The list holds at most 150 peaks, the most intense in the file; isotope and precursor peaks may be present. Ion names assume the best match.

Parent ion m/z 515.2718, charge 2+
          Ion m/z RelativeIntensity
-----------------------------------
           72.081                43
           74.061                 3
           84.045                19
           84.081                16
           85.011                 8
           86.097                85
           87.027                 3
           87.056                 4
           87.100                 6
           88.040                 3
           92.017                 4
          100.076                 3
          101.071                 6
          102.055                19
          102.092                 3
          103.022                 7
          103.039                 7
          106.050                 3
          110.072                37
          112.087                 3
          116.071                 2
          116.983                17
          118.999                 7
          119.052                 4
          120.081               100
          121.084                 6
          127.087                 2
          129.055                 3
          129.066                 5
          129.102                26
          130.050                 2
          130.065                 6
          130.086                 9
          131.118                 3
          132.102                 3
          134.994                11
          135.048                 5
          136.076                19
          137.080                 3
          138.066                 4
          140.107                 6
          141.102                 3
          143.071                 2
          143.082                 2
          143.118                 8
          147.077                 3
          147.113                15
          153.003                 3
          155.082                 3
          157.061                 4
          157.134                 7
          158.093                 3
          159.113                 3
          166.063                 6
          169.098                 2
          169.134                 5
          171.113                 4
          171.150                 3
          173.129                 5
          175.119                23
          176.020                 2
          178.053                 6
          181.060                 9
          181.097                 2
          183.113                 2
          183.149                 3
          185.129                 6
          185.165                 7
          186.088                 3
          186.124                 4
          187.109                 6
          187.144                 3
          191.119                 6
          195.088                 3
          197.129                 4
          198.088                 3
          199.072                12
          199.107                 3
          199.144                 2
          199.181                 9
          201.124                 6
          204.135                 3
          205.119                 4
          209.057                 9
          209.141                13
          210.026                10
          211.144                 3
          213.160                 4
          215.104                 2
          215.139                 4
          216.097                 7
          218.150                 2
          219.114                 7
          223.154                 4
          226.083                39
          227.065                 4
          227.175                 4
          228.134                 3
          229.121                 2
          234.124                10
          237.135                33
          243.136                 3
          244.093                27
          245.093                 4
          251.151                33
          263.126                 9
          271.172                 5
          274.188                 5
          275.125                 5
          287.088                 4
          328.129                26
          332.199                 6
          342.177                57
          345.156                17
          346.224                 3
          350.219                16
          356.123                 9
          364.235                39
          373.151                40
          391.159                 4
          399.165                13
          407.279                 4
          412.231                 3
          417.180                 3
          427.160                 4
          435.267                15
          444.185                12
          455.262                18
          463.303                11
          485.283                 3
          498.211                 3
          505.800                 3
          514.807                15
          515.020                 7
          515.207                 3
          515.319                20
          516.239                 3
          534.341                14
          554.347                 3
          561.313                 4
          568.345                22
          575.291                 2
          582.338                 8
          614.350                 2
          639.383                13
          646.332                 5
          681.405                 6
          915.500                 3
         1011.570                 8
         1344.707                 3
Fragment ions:
106.050,y1
205.119,y2
342.177,y3
455.262,y4
228.134,y4^2+
568.345,y5
639.383,y6
244.093,b2
391.159,b3
88.040,y1-H2O
187.109,y2-H2O
226.083,b2-H2O
227.065,b2-NH3
373.151,b3-H2O
444.185,b4-H2O
102.055,a1
216.097,a2
157.134,AL-CO internal
185.129,AL internal
191.119,FA-CO internal
199.181,LI-CO internal
209.141,HV-CO internal
219.114,FA internal
223.154,IH-CO internal
227.175,LI internal
237.135,HV internal
251.151,IH internal
332.199,FAL internal
350.219,IHV internal
364.235,LIH internal
463.303,LIHV internal
72.081,V immonium
84.045,E-H2O immonium
86.097,L/I immonium
87.056,N immonium
110.072,H immonium
120.081,F immonium
87.100,L/I immonium isotope
121.084,F immonium isotope
245.093,b2 isotope
Candidate: ENFALIHVS, 99%
Error: -0.0 ppm; Matched intensity: 54%; Observed mass: 1028.529 Da

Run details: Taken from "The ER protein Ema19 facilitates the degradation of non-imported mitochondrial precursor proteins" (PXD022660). Organisms in this study: Chlamydomonas reinhardtii and Saccharomyces cerevisiae. The sample: material: cell lysate; medium: full medium with 2% glucose; extract: GFP-Trap co-immunoprecipitation, on-bead tryptic digest. Proteins were proteolysed with trypsin. Instrument used: Q Exactive HF. Fragment m/z values are singly charged equivalents where a charge could be assigned, and as recorded otherwise.